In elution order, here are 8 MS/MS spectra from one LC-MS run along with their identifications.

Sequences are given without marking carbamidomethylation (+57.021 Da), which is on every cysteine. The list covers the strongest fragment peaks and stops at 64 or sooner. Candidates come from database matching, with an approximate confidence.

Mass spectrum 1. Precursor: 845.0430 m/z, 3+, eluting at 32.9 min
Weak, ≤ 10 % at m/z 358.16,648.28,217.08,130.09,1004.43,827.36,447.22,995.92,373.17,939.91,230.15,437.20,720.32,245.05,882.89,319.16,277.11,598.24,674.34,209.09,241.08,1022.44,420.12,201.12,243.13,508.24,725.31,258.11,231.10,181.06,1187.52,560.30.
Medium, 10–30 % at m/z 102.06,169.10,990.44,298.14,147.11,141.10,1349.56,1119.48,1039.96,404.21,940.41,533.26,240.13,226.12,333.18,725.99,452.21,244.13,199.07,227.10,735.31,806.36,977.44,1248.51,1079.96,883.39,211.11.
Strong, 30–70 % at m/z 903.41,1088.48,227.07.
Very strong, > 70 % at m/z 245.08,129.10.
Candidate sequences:
#1 EDLPAENGETKTEESPASDEAGEK	0.99
Elemental formula: C102H161N27O48
Cleavages seen: 18 of 23
Organism: Homo sapiens
Measured neutral mass: 2532.107 Da
Fragment ions: 102.06 is a1; 129.10 is y1-H2O; 130.09 is y1-NH3; 141.10 is int(PA-CO); 147.11 is y1; 169.10 is int(PA); 217.08 is a2; 227.07 is b2-H2O; 230.15 is int(TK); 231.10 is int(ET); 245.08 is b2; 258.11 is int(EAG); 298.14 is int(PAE); 333.18 is y3; 358.16 is b3; 404.21 is y4; 437.20 is b4-H2O; 452.21 is y9++; 508.24 is b5-H2O; 533.26 is y5; 648.28 is y6; 725.99 is y21+++; 735.31 is y7; 806.36 is y8; 882.89 is y17++; 883.39 is y17++ M+1; 903.41 is y9; 939.91 is y18++; 990.44 is y10; 995.92 is y19-NH3++; 1004.43 is y19++; 1039.96 is y20++; 1079.96 is y21-NH3++; 1088.48 is y21++; 1119.48 is y11; 1248.51 is y12; 1349.56 is y13

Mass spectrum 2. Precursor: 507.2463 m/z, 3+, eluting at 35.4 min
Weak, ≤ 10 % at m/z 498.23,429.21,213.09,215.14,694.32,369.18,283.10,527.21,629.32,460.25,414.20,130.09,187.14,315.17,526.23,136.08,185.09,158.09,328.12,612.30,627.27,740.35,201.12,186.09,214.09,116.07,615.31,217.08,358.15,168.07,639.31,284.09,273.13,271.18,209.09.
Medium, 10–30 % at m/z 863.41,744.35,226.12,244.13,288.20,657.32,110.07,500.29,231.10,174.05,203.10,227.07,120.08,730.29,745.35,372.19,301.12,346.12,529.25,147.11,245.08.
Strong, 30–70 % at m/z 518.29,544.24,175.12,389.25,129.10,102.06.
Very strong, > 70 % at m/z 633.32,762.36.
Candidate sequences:
#1 DKQGDITEDETIR	0.98
Elemental formula: C61H102N18O27
Cleavages seen: 11 of 12
Organism: Homo sapiens
Measured neutral mass: 1518.717 Da
Fragment ions: 102.06 is immonium E; 158.09 is y1-NH3; 175.12 is y1; 186.09 is int(QG); 187.14 is int(IT-CO); 203.10 is int(TE-CO); 213.09 is int(TE-H2O); 215.14 is int(IT); 217.08 is int(ED-CO); 226.12 is b2-H2O; 227.07 is int(ED-H2O); 231.10 is int(TE); 244.13 is b2; 245.08 is int(ED); 271.18 is y2-NH3; 288.20 is y2; 328.12 is int(TED-H2O); 346.12 is int(TED); 372.19 is b3; 389.25 is y3; 414.20 is int(QGDI); 429.21 is b4; 500.29 is y4-H2O; 518.29 is y4; 526.23 is b5-H2O; 527.21 is b5-NH3; 544.24 is b5; 615.31 is y5-H2O; 629.32 is a6; 633.32 is y5; 639.31 is b6-H2O; 657.32 is b6; 740.35 is b7-H2O; 744.35 is y6-H2O; 762.36 is y6; 863.41 is y7

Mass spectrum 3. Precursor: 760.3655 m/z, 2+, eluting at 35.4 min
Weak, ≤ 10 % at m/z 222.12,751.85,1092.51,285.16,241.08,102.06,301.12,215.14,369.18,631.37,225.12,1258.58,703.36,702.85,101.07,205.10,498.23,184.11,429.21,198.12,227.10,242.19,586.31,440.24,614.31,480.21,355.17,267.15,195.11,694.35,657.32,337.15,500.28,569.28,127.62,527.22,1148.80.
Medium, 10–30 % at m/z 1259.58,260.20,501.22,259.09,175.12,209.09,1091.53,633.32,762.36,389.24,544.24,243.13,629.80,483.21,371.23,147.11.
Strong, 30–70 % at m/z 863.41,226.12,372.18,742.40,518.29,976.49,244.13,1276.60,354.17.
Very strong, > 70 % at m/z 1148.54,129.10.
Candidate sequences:
#1 DKQGDITEDETIR	0.99
Elemental formula: C61H102N18O27
Cleavages seen: 11 of 12
Organism: Homo sapiens
Measured neutral mass: 1518.716 Da
Fragment ions: 101.07 is immonium Q; 102.06 is immonium E; 175.12 is y1; 215.14 is int(IT); 226.12 is b2-H2O; 227.10 is b2-NH3; 244.13 is b2; 301.12 is int(QGD); 354.17 is b3-H2O; 372.18 is b3; 389.24 is y3; 429.21 is b4; 500.28 is y4-H2O; 518.29 is y4; 527.22 is b5-NH3; 544.24 is b5; 629.80 is y11-H2O++; 633.32 is y5; 657.32 is b6; 694.35 is y12-NH3++; 702.85 is y12++; 703.36 is y12++ M+1; 751.85 is prec-NH3++; 762.36 is y6; 863.41 is y7; 976.49 is y8; 1091.53 is y9; 1148.54 is y10; 1258.58 is y11-H2O; 1259.58 is y11-NH3; 1276.60 is y11

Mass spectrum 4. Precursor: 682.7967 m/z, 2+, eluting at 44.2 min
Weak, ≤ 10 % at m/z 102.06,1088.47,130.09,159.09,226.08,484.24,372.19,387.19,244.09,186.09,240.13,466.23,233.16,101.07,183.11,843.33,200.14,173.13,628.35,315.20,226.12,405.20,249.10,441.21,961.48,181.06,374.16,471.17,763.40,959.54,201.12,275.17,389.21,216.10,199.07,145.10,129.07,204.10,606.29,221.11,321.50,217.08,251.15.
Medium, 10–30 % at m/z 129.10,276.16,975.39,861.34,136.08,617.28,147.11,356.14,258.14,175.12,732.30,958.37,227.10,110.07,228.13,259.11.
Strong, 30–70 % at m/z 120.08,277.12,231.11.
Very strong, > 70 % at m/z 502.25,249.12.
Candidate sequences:
#1 EFLNEDDPEEK	0.99
Elemental formula: C58H85N13O25
Cleavages seen: 9 of 10
Organism: Homo sapiens
Measured neutral mass: 1363.579 Da
Fragment ions: 102.06 is a1; 120.08 is immonium F; 129.10 is y1-H2O; 130.09 is y1-NH3; 147.11 is y1; 200.14 is int(LN-CO); 216.10 is int(NE-CO); 226.08 is int(NE-H2O); 227.10 is int(PE); 228.13 is int(LN); 244.09 is int(NE); 249.12 is a2; 258.14 is y2-H2O; 259.11 is b2-H2O; 276.16 is y2; 277.12 is b2; 356.14 is int(PEE); 372.19 is b3-H2O; 387.19 is y3-H2O; 405.20 is y3; 471.17 is int(DPEE); 484.24 is y4-H2O; 502.25 is y4; 617.28 is y5; 732.30 is y6; 861.34 is y7; 958.37 is y8-NH3; 975.39 is y8; 1088.47 is y9

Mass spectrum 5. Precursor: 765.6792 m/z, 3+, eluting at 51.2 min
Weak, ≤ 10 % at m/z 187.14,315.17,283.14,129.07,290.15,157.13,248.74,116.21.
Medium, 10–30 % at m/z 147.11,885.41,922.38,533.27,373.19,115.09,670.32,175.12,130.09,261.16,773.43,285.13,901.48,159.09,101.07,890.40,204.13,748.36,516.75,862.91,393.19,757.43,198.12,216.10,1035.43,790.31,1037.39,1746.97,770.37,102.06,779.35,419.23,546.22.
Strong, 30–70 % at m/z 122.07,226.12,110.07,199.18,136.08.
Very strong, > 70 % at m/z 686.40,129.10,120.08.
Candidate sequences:
#1 IIPQFM(+15.99)CQGGDFTNHNGTGGK	0.90
Elemental formula: C97H147N29O32S2
Cleavages seen: 9 of 20
Organism: Homo sapiens
Measured neutral mass: 2294.016 Da
Fragment ions: 101.07 is immonium Q; 110.07 is immonium H; 120.08 is immonium F; 129.10 is y1-H2O; 130.09 is y1-NH3; 147.11 is y1; 199.18 is a2; 204.13 is y2; 216.10 is int(GTG); 261.16 is y3; 373.19 is int(PQF); 419.23 is y5; 516.75 is y10++; 533.27 is y6; 670.32 is y7; 885.41 is y9; 922.38 is y17++

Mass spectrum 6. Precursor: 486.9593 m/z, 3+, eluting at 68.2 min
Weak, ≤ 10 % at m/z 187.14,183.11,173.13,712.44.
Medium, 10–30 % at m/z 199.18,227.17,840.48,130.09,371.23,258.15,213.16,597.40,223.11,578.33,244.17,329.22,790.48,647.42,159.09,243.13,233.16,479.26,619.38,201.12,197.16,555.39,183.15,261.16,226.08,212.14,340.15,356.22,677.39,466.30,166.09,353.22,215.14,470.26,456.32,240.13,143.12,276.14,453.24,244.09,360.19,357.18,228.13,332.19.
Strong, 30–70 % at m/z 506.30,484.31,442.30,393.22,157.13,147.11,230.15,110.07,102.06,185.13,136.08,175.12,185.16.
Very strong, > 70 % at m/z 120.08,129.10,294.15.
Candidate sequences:
#1 KELIINEILVM(+15.99)K	0.99
Elemental formula: C66H119N15O19S
Cleavages seen: 9 of 11
Organism: Homo sapiens
Measured neutral mass: 1457.856 Da
Fragment ions: 102.06 is immonium E; 129.10 is y1-H2O; 130.09 is y1-NH3; 147.11 is y1; 230.15 is a2; 240.13 is b2-H2O; 258.15 is b2; 276.14 is y2-H2O; 294.15 is y2; 329.22 is y3-CH4SO; 353.22 is b3-H2O; 356.22 is int(ELI); 357.18 is int(INE); 360.19 is int(LVM(+15.99)); 371.23 is b3; 393.22 is y3; 442.30 is y4-CH4SO; 456.32 is a4; 466.30 is b4-H2O; 470.26 is int(IINE); 484.31 is b4; 506.30 is y4; 555.39 is y5-CH4SO; 597.40 is b5; 619.38 is y5; 840.48 is b7
Apparently also in the isolation window: AILVVFANK/2 at m/z 487.81, with 185.13 is b2; 261.16 is y2; 332.19 is y3; 479.26 is y4; 578.33 is y5; 790.48 is y7

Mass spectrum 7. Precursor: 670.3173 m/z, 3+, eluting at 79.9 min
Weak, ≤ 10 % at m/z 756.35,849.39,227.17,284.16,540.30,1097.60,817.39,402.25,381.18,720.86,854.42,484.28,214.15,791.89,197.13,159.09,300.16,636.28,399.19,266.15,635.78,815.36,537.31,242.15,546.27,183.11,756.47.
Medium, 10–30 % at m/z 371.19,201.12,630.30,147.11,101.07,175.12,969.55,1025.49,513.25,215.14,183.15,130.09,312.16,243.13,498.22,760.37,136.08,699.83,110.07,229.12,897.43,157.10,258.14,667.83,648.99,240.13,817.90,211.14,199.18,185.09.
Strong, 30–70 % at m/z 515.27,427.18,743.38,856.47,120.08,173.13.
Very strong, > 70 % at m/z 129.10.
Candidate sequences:
#1 (-17.03)-QSIDALKDWFRDEM(+15.99)QK	0.90
Elemental formula: C88H133N23O29S
Cleavages seen: 7 of 15
Organism: Homo sapiens
Measured neutral mass: 2007.930 Da
Fragment ions: 101.07 is immonium Q; 120.08 is immonium F; 129.10 is y1-H2O; 130.09 is y1-NH3; 147.11 is y1; 159.09 is immonium W; 258.14 is y2-NH3; 284.16 is a3; 300.16 is int(IDA); 312.16 is b3; 399.19 is a4; 427.18 is b4; 498.22 is b5; 635.78 is y9++; 636.28 is y9++ M+1; 648.99 is prec-CH4SO+++; 667.83 is y10-CH4SO++; 699.83 is y10++; 791.89 is y12++; 849.39 is y13++; 854.42 is b8; 897.43 is y14-NH3++

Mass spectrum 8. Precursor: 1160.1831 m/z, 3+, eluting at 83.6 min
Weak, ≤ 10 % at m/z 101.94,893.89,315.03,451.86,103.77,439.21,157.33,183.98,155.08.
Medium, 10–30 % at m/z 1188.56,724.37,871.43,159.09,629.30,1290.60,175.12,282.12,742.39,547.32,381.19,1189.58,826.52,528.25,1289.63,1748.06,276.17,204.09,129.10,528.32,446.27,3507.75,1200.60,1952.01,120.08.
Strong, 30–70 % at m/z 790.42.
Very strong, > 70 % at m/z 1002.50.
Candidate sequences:
#1 SGHVFTIEPM(+15.99)ICEGGWQDETWPDGWTAVTR	0.90
Elemental formula: C154H220N40O49S2
Cleavages seen: 13 of 29
Organism: Homo sapiens
Measured neutral mass: 3477.527 Da
Fragment ions: 120.08 is immonium F; 159.09 is immonium W; 175.12 is y1; 276.17 is y2; 282.12 is b3; 381.19 is b4; 446.27 is y4; 528.25 is b5; 547.32 is y5; 629.30 is b6; 724.37 is b7-H2O; 742.39 is b7; 790.42 is y7; 871.43 is b8; 1002.50 is y9; 1289.63 is y11

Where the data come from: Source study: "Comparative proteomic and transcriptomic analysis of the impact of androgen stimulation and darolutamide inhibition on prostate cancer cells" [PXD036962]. In terms of species, the sample is from Homo sapiens. Androgen-sensitive VCaP prostate cancer cells were stimulated with the synthetic androgen R1881 and treated with the AR antagonist darolutamide, and profiled by label-free proteomics at two time points. The study compares protein responses with transcript responses to androgen stimulation and AR inhibition. Conditions of this sample: strain: VCaP; material: prostate cancer cell line. Peptides were generated by digestion with trypsin. Instrument: Q Exactive Plus (fragmentation by HCD).